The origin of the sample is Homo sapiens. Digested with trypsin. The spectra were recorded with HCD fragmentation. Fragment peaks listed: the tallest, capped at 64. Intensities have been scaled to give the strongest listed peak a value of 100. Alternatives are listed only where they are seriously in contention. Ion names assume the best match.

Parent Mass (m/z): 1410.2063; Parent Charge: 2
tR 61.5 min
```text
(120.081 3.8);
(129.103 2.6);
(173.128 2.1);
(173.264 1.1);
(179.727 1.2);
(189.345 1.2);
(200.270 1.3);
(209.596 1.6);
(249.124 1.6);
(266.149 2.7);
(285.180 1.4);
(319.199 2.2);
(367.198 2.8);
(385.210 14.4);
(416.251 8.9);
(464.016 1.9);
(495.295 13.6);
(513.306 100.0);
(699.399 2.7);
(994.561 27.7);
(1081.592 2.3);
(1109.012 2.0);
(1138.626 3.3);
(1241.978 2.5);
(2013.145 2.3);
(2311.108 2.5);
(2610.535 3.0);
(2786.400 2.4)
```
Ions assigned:
y3 319.199
y4 416.251
y5 513.306
y10 994.561
y11 1081.592
y1-H2O 129.103
y5-H2O 495.295
int(PPA) 266.149
int(PPAT) 367.198
int(PTSV) 385.210
immonium F 120.081
What it could be: {"VSLLFEDDVDSGGSLFGSPPTSVPPATK": "probable, 90%"}
Formula: C126H195N29O44
Error: +2.4 ppm
Explained intensity: 84%
Bond coverage: 5 of 27
Measured neutral mass: 2818.398 Da